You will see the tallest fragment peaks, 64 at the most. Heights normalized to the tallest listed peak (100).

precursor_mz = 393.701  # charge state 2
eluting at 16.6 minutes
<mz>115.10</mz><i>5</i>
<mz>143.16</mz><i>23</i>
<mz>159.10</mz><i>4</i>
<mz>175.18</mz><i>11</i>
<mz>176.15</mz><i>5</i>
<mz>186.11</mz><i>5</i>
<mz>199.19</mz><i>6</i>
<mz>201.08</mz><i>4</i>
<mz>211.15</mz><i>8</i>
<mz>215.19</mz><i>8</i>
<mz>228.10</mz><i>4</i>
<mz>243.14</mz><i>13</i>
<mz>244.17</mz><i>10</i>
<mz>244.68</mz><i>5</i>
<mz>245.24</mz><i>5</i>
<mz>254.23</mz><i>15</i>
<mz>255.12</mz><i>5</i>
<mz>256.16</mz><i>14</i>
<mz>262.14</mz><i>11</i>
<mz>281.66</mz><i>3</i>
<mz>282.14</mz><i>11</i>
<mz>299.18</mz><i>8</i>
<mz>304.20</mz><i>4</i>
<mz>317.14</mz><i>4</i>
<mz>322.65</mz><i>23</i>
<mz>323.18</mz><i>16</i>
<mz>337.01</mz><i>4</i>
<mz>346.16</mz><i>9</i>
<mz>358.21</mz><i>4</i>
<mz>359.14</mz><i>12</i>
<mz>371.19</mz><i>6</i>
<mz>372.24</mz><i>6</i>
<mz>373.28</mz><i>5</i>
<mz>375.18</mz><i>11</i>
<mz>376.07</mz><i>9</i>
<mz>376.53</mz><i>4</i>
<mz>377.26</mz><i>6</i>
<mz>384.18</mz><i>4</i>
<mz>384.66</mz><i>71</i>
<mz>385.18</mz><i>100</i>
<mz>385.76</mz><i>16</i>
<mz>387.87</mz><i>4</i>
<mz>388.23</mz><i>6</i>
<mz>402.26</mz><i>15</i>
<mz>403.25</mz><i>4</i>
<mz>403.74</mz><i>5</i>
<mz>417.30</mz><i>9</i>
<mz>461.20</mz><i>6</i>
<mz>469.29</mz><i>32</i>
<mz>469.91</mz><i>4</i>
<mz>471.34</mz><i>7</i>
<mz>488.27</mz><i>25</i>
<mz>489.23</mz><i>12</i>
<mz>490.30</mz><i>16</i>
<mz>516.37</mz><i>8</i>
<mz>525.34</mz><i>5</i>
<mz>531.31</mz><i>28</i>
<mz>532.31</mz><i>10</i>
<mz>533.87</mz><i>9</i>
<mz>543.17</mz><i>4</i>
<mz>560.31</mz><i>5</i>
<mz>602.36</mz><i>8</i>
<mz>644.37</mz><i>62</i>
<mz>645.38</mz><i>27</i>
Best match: QGIPEDK
Estimated confidence: 60%
Competing matches: none
Measured neutral mass: 785.387 Da
Fragment assignments:
- 186.11: b2
- 262.14: y2
- 282.14: b3-17
- 299.18: b3
- 385.18: p-18^2
- 488.27: y4
- 525.34: b5

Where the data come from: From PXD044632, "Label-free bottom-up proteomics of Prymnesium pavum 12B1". The sample analysed here came from Prymnesium parvum. Sample details: strain: 12B1; material: lyophilized cell pellet; extract: tryptic peptides (urea/SDS lysate). The proteins had been digested by trypsin. Acquired on Orbitrap Fusion with CID. The fragment scans are low resolution (about ±0.5 m/z).